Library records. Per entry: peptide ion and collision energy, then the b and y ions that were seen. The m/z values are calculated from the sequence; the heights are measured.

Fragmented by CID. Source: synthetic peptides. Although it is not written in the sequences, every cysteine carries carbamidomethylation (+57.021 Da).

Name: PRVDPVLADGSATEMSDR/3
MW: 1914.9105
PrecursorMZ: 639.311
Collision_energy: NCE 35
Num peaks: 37
290.146 14 y2
319.134 2 y5^2+
332.692 2 b6^2+
369.658 4 y6^2+
377.178 28 y3
389.235 40 b7^2+
405.177 2 y7^2+
424.753 42 b8^2+
448.693 2 y8^2+
468.257 30 b4
477.203 8 y9^2+
482.267 56 b9^2+
508.218 56 y4
510.777 40 b10^2+
534.717 12 y10^2+
554.293 64 b11^2+
565.309 4 b5
570.235 14 y11^2+
589.812 90 b12^2+
664.378 32 b6
704.857 92 b14^2+
724.838 4 y14^2+
738.309 100 y6
770.377 60 b15^2+
777.462 22 b7
809.346 36 y7
813.893 50 b16^2+
848.499 14 b8
871.407 12 b17^2+
896.378 18 y8
953.399 20 y9
963.526 12 b9
1020.547 6 b10
1068.426 14 y10
1107.579 4 b11
1139.463 4 y11
1178.616 2 b12

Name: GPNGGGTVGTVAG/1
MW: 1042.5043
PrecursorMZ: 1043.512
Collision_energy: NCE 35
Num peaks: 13
440.189 4 b6
503.282 7 y6
541.237 7 b7
604.330 26 y7
640.305 33 b8
661.352 11 y8
697.326 11 b9
718.373 4 y9
775.394 15 y10
798.374 15 b10
889.437 19 y11
897.442 100 b11
968.480 78 b12

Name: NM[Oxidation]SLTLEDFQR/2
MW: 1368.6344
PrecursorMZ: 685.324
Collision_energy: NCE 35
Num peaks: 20
262.086 12 b2
303.178 4 y2
349.118 4 b3
450.246 10 y3
462.202 5 b4
511.269 2 y8^2+
554.785 2 y9^2+
563.249 8 b5
565.273 22 y4
628.303 10 y10^2+
676.333 100 b6
694.315 27 y5
805.376 6 b7
807.400 27 y6
908.447 63 y7
920.403 6 b8
1021.531 14 y8
1067.471 2 b9
1108.563 36 y9
1195.530 4 b10

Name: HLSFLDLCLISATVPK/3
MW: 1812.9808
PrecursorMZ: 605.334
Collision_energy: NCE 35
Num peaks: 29
243.129 26 b4^2+
244.166 85 y2
343.234 28 y3
357.184 2 b6^2+
358.221 11 y7^2+
413.727 19 b7^2+
414.763 13 y8^2+
444.282 26 y4
485.251 9 b4
493.742 28 b8^2+
494.778 19 y9^2+
515.319 66 y5
550.284 100 b9^2+
551.320 30 y10^2+
598.335 6 b5
650.342 74 b11^2+
665.376 2 y12^2+
685.860 9 b12^2+
713.362 23 b6
715.435 77 y7
736.384 57 b13^2+
782.426 4 y14^2+
785.919 49 b14^2+
826.446 19 b7
828.519 28 y8
986.476 17 b8
988.550 15 y9
1099.560 19 b9
1101.634 9 y10

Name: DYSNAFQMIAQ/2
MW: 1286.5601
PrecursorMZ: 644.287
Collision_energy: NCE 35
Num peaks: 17
218.114 30 y2
279.098 4 b2
331.198 14 y3
366.130 5 b3
462.238 51 y4
480.173 10 b4
551.210 55 b5
590.297 93 y5
698.278 73 b6
737.365 63 y6
808.402 15 y7
826.337 48 b7
922.445 6 y8
957.377 23 b8
1009.477 7 y9
1070.461 100 b9
1141.498 72 b10